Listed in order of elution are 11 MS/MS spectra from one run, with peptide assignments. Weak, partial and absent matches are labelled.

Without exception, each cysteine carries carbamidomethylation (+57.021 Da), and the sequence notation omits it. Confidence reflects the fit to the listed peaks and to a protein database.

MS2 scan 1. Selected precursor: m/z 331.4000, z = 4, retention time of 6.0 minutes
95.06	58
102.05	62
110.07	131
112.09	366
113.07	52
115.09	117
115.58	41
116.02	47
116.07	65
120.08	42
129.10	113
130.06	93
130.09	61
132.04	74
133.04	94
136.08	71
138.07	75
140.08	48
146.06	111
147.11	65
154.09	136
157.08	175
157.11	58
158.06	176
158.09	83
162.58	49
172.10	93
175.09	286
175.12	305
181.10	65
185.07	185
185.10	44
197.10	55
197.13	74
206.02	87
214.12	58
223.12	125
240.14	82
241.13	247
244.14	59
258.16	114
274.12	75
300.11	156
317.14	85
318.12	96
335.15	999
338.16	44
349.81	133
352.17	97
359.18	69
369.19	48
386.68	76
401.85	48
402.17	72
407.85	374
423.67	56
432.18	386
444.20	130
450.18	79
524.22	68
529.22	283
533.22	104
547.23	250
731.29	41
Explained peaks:
y1 +R: 175.12
y2 +C: 335.15
y3 +D: 450.18
y4 +P: 547.23
y4²⁺: 274.12
y5²⁺ +R: 352.17
y6²⁺ +C: 432.18
y7²⁺ +W(ox): 533.22
y8³⁺ +R: 407.85
b2 +TR: 258.16
y1-H2O: 157.11
y1-NH3: 158.09
y2-H2O: 317.14
y2-NH3: 318.12
y4-H2O: 529.22
y6-NH3²⁺: 423.67
y7-H2O²⁺: 524.22
b2-H2O: 240.14
b2-NH3: 241.13
internal-RW(ox): 359.18
internal-RPD: 369.19
R-NH3 immonium: 112.09
C(cam) immonium: 133.04
Potential peptides:
#1 TRW(ox)CRPDCR, good
PTMs: oxidation on W3; Measured neutral mass: 1321.571 Da

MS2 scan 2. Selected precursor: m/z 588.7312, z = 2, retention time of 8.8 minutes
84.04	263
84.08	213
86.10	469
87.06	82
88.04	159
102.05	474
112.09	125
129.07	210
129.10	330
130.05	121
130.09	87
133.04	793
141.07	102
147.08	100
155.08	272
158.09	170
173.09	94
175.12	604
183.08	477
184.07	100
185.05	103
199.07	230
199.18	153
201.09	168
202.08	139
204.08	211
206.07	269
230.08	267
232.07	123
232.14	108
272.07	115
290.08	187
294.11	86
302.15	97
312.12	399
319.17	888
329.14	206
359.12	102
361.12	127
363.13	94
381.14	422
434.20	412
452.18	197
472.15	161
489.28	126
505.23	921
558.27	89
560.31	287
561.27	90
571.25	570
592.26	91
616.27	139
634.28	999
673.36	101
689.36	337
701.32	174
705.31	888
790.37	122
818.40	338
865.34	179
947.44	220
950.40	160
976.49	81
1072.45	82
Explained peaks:
y1 +R: 175.12
y2 +G: 232.14
y3 +S: 319.17
y4 +D: 434.20
y5 +A: 505.23
y6 +E: 634.28
y7 +A: 705.31
y8 +C: 865.34
b2 +EA: 201.09
b3 +E(-h2o): 312.12
b4 +C: 472.15
y1-NH3: 158.09
y3-NH3: 302.15
y6-H2O: 616.27
b2-H2O: 183.08
b3-H2O: 294.11
a1: 102.05
a2: 173.09
internal-CA-CO: 204.08
internal-CA: 232.07
internal-E(-h2o)C: 272.07
internal-CAE: 361.12
E-H2O immonium: 84.04
D immonium: 88.04
R-NH3 immonium: 112.09
C(cam) immonium: 133.04
Potential peptides:
#1 EAE(-h2o)CAEADSGR, good
PTMs: dehydration on E3; Measured neutral mass: 1175.448 Da

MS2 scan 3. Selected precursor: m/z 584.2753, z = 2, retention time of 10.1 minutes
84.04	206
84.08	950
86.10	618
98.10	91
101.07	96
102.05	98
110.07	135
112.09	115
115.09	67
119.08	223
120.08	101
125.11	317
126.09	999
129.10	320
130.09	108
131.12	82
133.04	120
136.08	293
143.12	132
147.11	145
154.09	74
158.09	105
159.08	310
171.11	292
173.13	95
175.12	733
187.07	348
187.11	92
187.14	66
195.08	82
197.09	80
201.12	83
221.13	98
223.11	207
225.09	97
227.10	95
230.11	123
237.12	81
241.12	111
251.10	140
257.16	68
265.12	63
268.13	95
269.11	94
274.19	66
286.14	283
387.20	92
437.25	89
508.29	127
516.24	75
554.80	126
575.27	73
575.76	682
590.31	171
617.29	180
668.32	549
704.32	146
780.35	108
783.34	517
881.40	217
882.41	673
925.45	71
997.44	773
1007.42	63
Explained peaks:
y1 +R: 175.12
y2 +V: 274.19
y3 +Y: 437.25
y4 +A: 508.29
y5 +C: 668.32
y6 +D: 783.34
y7 +V: 882.41
y8 +D: 997.44
b1 +(ac)-K: 171.11
b2 +D: 286.14
y1-NH3: 158.09
y2-NH3: 257.16
b2-H2O: 268.13
b2-NH3: 269.11
a1: 143.12
prec-H2O²⁺: 575.27
prec-NH3²⁺: 575.76
K-NH3 immonium: 84.08
R-NH3 immonium: 112.09
C(cam) immonium: 133.04
Y immonium: 136.08
Potential peptides:
#1 (ac)-KDVDCAYVR, good
PTMs: acetylation on the N-terminus; Measured neutral mass: 1166.536 Da

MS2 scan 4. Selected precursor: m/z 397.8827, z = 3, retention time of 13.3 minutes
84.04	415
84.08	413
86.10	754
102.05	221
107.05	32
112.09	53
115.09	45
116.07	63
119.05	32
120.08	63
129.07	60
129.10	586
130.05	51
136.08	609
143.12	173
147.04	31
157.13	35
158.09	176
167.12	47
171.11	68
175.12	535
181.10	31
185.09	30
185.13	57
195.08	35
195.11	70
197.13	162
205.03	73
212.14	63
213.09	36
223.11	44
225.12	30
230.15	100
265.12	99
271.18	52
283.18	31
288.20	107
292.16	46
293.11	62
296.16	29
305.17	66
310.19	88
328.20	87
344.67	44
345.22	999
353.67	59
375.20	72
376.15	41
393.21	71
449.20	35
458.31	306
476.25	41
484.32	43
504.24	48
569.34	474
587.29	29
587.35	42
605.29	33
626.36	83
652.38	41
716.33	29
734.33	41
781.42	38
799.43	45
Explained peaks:
y1 +R: 175.12
y2 +L: 288.20
y3 +G: 345.22
y4 +L: 458.31
y5 +E: 587.35
y7 +ET(-h2o): 799.43
b2 +TK: 230.15
b3 +Y: 393.21
b5 +ET(-h2o): 605.29
b6 +E: 734.33
y1-NH3: 158.09
y2-NH3: 271.18
y3-NH3: 328.20
y5-H2O: 569.34
y6-H2O: 652.38
y7-H2O: 781.42
b2-H2O: 212.14
b3-H2O: 375.20
b4-H2O: 504.24
b5-H2O: 587.29
b6-H2O: 716.33
internal-LG-CO: 143.12
internal-LG: 171.11
internal-ET(-h2o)-CO: 185.09
internal-ET(-h2o)-H2O: 195.08
internal-ET(-h2o): 213.09
internal-YE-CO: 265.12
internal-KY: 292.16
internal-YE: 293.11
internal-YET(-h2o): 376.15
E-H2O immonium: 84.04
K-NH3 immonium: 84.08
L/I immonium: 86.10
E immonium: 102.05
R-NH3 immonium: 112.09
Y immonium: 136.08
Potential peptides:
#1 TKYET(-h2o)ELGLR, tentative
#2 TKYE(-h2o)TELGLR, speculative
#3 TKYETE(-h2o)LGLR, speculative
Same sequence; the site is what is uncertain.
Species: Mus musculus; Measured neutral mass: 1190.626 Da

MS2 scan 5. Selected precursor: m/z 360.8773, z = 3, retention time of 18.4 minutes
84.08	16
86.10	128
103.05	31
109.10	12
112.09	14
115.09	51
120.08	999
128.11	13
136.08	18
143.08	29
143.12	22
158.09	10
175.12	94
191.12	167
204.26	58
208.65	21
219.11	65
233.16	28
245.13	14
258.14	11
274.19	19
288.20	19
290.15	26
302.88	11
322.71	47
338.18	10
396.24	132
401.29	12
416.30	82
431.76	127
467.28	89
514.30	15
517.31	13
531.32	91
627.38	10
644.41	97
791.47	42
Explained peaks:
y1 +R: 175.12
y2 +V: 274.19
y3 +K(me): 416.30
y3²⁺: 208.65
y4 +D: 531.32
y5 +I: 644.41
y5²⁺: 322.71
y6 +F: 791.47
y6²⁺: 396.24
y7²⁺ +A: 431.76
y8²⁺ +A: 467.28
b2 +FA: 219.11
b3 +A: 290.15
y1-NH3: 158.09
y4-NH3: 514.30
y5-NH3: 627.38
a2: 191.12
internal-AA-CO: 115.09
internal-AA: 143.08
internal-DK(me): 258.14
L/I immonium: 86.10
R-NH3 immonium: 112.09
F immonium: 120.08
Potential peptides:
#1 FAAFIDK(me)VR, good
PTMs: methylation on K7; Measured neutral mass: 1079.610 Da

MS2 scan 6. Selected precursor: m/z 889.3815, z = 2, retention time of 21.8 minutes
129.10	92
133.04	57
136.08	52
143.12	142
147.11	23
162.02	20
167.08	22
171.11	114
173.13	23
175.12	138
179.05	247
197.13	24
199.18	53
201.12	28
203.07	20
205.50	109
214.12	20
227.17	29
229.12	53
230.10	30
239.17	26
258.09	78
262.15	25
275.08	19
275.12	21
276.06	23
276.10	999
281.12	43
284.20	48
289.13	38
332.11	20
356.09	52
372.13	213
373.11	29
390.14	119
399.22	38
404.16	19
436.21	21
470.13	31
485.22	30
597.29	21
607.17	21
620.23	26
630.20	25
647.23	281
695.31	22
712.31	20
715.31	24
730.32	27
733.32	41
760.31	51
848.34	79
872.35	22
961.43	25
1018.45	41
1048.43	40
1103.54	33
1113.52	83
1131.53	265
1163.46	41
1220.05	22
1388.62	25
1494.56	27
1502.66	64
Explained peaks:
y1 +C: 179.05
y2 +P: 276.10
y3 +N: 390.14
y5 +PC: 647.23
y6 +L: 760.31
y8 +CK: 1048.43
y9 +D: 1163.46
y12 +DSE: 1494.56
b2 +GL: 171.11
b3 +L: 284.20
b4 +D: 399.22
b7 +SED: 730.32
b9 +CK: 1018.45
b10 +L: 1131.53
b12 +PC: 1388.62
b13 +N: 1502.66
y2-H2O: 258.09
y3-H2O: 372.13
y5-NH3: 630.20
b6-H2O: 597.29
b7-H2O: 712.31
b8-H2O: 872.35
b10-H2O: 1113.52
a2: 143.12
a10: 1103.54
internal-LL-CO: 199.18
internal-LD-CO: 201.12
internal-DS: 203.07
internal-LL: 227.17
internal-LD: 229.12
internal-CN: 275.08
internal-DC: 276.06
internal-CK: 289.13
internal-DSE: 332.11
internal-DCK: 404.16
internal-LPCN: 485.22
C(cam) immonium: 133.04
Potential peptides:
#1 GLLDSEDCKLPCNPC, firm
PTMs: only the fixed ones; Measured neutral mass: 1776.748 Da

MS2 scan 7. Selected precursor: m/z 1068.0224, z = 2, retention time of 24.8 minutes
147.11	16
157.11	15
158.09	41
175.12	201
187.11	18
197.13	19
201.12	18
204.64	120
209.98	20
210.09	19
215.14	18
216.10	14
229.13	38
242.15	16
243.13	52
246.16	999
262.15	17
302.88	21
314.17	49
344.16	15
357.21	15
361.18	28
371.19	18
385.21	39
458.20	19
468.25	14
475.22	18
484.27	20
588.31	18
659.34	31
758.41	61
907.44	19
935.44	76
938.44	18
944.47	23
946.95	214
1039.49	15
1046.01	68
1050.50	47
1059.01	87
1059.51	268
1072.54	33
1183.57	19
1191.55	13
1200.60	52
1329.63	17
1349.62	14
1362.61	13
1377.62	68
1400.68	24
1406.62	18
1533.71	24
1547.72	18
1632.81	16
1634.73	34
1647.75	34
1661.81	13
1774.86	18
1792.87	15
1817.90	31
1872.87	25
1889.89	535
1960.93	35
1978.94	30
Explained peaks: no assignments
Potential peptides: unidentified
Measured neutral mass: 2134.030 Da

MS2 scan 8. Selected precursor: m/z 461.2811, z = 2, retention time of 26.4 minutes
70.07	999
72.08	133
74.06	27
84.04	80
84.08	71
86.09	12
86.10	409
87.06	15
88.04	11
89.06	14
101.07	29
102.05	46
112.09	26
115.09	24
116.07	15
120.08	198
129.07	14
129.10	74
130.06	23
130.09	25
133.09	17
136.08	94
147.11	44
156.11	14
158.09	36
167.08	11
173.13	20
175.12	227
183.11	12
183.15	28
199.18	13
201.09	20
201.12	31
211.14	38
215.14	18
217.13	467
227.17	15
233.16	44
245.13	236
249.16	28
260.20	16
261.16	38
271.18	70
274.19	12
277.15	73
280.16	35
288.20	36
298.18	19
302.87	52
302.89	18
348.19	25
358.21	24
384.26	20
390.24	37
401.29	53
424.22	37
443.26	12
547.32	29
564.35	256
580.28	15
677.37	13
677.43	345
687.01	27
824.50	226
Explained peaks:
y1 +R: 175.12
y2 +I: 288.20
y3 +I: 401.29
y4 +Y: 564.35
y5 +I: 677.43
y6 +F: 824.50
b2 +PF: 245.13
b3 +I: 358.21
y1-NH3: 158.09
y2-NH3: 271.18
y3-NH3: 384.26
y4-NH3: 547.32
a2: 217.13
internal-II-CO: 199.18
internal-II: 227.17
internal-FI-CO: 233.16
internal-IY-CO: 249.16
internal-FI: 261.16
internal-IY: 277.15
internal-IYI: 390.24
internal-FIY: 424.22
P immonium: 70.07
L/I immonium: 86.10
R-NH3 immonium: 112.09
F immonium: 120.08
Y immonium: 136.08
Potential peptides:
#1 PFIYIIR, tentative
#2 PFLYLIR, tentative
Leucine and isoleucine cannot be told apart here.
Measured neutral mass: 920.548 Da

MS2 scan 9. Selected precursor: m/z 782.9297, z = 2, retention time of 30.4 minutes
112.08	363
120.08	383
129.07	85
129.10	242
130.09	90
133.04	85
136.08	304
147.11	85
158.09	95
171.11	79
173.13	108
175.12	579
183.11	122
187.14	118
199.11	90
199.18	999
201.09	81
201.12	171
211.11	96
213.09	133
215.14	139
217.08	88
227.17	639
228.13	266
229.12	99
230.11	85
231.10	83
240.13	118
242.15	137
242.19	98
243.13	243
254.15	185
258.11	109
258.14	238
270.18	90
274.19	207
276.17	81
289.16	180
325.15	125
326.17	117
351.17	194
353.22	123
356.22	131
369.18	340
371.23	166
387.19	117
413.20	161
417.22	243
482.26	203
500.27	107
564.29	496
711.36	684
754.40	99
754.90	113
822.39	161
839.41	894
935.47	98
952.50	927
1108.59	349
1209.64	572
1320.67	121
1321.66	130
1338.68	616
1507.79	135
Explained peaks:
y1 +R: 175.12
y2 +N: 289.16
y3 +Q: 417.22
y4 +F: 564.29
y5 +F: 711.36
y6 +Q: 839.41
y7 +L: 952.50
y8 +K(fo): 1108.59
y9 +T: 1209.64
y10 +E: 1338.68
b2 +LL: 227.17
b3 +E: 356.22
y1-NH3: 158.09
y6-NH3: 822.39
y7-NH3: 935.47
y10-H2O: 1320.67
y10-NH3: 1321.66
a2: 199.18
internal-ET-H2O: 213.09
internal-LE-CO: 215.14
internal-ET: 231.10
internal-TK(fo)-H2O: 240.13
internal-LQ: 242.15
internal-K(fo)L-CO: 242.19
internal-LE: 243.13
internal-TK(fo): 258.14
internal-K(fo)L: 270.18
internal-TK(fo)L-H2O: 353.22
internal-ETK(fo)-H2O: 369.18
internal-TK(fo)L: 371.23
internal-ETK(fo): 387.19
internal-LETK(fo): 500.27
F immonium: 120.08
Potential peptides:
#1 LLETK(fo)LQFFQNR, good
PTMs: formylation on K5; Measured neutral mass: 1563.845 Da

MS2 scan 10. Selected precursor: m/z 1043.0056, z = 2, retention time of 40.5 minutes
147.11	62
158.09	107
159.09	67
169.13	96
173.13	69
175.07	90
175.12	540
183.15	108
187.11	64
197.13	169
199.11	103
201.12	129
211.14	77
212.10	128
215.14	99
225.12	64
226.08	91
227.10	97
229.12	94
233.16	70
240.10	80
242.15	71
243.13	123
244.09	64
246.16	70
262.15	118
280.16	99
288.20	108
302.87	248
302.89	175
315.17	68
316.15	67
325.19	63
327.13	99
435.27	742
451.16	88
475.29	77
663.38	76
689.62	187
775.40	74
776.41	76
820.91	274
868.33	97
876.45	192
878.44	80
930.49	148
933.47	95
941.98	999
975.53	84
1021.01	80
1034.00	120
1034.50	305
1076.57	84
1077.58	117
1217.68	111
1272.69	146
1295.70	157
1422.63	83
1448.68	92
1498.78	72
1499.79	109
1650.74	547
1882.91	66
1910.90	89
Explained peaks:
y1 +R: 175.12
y2 +L: 288.20
y3 +F: 435.27
y5 +ID: 663.38
y10: 1217.68
y16²⁺: 941.98
b3 +SDL: 316.15
b8: 868.33
b13: 1422.63
b15 +ID: 1650.74
b17 +FL: 1910.90
y1-NH3: 158.09
y16-NH3²⁺: 933.47
a2: 175.07
a17: 1882.91
prec-H2O²⁺: 1034.00
prec-NH3²⁺: 1034.50
internal-DL-CO: 201.12
internal-EI-CO: 215.14
internal-EI-H2O: 225.12
internal-DL: 229.12
internal-IQ: 242.15
internal-EI: 243.13
Potential peptides:
#1 SDLEANSEALIQEIDFLR + a sodium ion in place of a proton (+21.982 Da) (site open), speculative
Measured neutral mass: 2083.997 Da

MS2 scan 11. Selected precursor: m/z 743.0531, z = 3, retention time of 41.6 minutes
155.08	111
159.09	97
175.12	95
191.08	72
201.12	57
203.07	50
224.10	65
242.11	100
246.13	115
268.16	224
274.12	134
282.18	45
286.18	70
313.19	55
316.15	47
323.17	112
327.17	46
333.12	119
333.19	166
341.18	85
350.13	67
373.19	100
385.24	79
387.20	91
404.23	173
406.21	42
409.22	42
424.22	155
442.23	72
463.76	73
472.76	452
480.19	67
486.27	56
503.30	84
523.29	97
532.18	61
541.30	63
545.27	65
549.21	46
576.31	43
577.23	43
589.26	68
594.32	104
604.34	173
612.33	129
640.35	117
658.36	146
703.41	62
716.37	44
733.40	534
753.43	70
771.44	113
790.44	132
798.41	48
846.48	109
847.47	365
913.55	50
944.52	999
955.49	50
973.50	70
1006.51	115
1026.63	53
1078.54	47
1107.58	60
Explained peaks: no assignments
Potential peptides: none found
Measured neutral mass: 2226.137 Da

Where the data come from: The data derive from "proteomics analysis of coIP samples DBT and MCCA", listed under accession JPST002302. Organism of origin: Mus musculus. Heart lysates in RIPA buffer immunoprecipitated with anti-DBT, anti-MCCA or IgG on protein G beads; tryptic peptides analysed label-free by nanoLC C18 on Q Exactive HF, positive ESI, data-dependent acquisition. The sample: genotype: wild type; treatment: anti-MCCA antibody pull-down. For digestion, trypsin was used. Fragmentation method: HCD.